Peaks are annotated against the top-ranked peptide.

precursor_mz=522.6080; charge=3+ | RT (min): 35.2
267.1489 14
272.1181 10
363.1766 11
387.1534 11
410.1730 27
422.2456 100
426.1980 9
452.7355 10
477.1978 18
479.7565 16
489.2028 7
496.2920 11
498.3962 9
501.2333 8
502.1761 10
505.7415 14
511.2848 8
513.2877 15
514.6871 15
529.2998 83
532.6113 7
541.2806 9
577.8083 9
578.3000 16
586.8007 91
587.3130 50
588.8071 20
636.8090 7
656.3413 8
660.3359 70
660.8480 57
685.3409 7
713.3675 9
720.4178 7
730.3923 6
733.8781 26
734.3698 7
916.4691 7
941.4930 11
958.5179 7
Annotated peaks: 422.25 is y8^2, 586.80 is y11^2, 529.30 is y10^2, 660.34 is y12^2, 410.17 is int FFD, 733.88 is y13^2, 477.20 is int FDVD, 479.76 is y9^2, 578.30 is y11-NH3^2, 941.49 is y9-NH3, 713.37 is y7-NH3, 577.81 is y11-H2O^2, 656.34 is y6-NH3, 958.52 is y9, 730.39 is y7
Best match: VFFDVDIGGERVGR
Match probability: 99%
Elemental formula: C70H108N20O21; Precursor mass error: +1.5 ppm; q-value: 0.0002; Order not shown by the fragments: G8-R14

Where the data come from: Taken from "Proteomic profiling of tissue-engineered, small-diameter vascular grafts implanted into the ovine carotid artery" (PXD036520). organism=Ovis aries. Proteins were subjected to digestion with trypsin. The data come from timsTOF Pro.